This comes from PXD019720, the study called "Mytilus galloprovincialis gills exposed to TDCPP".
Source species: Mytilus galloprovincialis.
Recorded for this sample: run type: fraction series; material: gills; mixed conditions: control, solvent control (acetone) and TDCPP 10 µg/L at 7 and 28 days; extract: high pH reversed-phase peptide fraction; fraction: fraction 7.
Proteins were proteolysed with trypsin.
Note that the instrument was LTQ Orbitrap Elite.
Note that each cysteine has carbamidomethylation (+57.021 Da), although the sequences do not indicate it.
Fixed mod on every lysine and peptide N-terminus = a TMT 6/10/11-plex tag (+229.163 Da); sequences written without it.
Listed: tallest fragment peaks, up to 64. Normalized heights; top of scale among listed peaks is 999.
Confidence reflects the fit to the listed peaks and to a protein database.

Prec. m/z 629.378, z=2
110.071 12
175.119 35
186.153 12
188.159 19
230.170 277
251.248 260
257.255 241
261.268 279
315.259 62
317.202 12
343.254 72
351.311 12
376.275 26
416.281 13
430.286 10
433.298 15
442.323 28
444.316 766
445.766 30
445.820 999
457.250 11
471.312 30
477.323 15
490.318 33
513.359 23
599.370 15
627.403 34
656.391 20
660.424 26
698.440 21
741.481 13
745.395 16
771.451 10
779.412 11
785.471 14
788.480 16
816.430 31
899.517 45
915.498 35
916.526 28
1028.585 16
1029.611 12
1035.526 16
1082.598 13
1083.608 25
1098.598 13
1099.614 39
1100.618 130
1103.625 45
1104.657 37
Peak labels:
- y1, 175.119
- y7, 745.395
- y8, 816.430
- y9, 915.498
- b1, 343.254
- b2, 442.323
- b3, 513.359
- b4, 627.403
- b5, 698.440
- b6, 785.471
- b7, 899.517
- a1, 315.259
- tag ion, 230.170
Peptide: IVANASNIAR (0.90)
PTMs: only the fixed ones; Cleavages seen: 8 of 9; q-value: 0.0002; Measured neutral mass: 1256.741 Da; Order taken from the database: I8-A9